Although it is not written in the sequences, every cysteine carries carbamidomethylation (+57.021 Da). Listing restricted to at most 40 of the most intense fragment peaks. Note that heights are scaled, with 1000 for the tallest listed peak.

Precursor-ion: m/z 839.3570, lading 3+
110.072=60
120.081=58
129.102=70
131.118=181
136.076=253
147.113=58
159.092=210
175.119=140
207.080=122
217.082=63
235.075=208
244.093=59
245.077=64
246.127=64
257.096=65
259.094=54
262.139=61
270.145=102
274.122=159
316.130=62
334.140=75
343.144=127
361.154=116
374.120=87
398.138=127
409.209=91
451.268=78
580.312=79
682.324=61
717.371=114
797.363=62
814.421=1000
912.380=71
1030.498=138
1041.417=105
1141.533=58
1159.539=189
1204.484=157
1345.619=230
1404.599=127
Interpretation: M(ox)SYSEADEELWETDPHEYIR (99%)
Elemental formula: C109H154N26O41S; Precursor error: +0.2 ppm; Matched intensity: 66%; Bond coverage: 10 of 19; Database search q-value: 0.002; Measured neutral mass: 2515.049 Da; Peptide ends: one end was not made by the enzyme; Order taken from the database: M1-S2, S4-L10, T13-D14, Y18-I19
Matched peaks:
110.072 imm. H
136.076 imm. Y
159.092 imm. W
175.119 y1
207.080 a2
217.082 SE internal
235.075 b2
245.077 DE internal
259.094 EE internal
316.130 WE internal
334.140 b3-CH4SO
374.120 DEE internal
398.138 b3
451.268 y3
580.312 y4
717.371 y5
814.421 y6
1030.498 y8
1141.533 y9-H2O
1159.539 y9
1345.619 y10

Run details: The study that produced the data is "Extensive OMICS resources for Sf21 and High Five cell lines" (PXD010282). Species in the dataset: Spodoptera frugiperda and Trichoplusia ni. The sample: strain: Sf21; material: cells; extract: tryptic peptides, high pH reversed-phase prefractionated; method: MaxQuant Andromeda peak list, HCD FTMS. The protease used was trypsin. Fragment m/z values are singly charged equivalents where a charge could be assigned, and as recorded otherwise.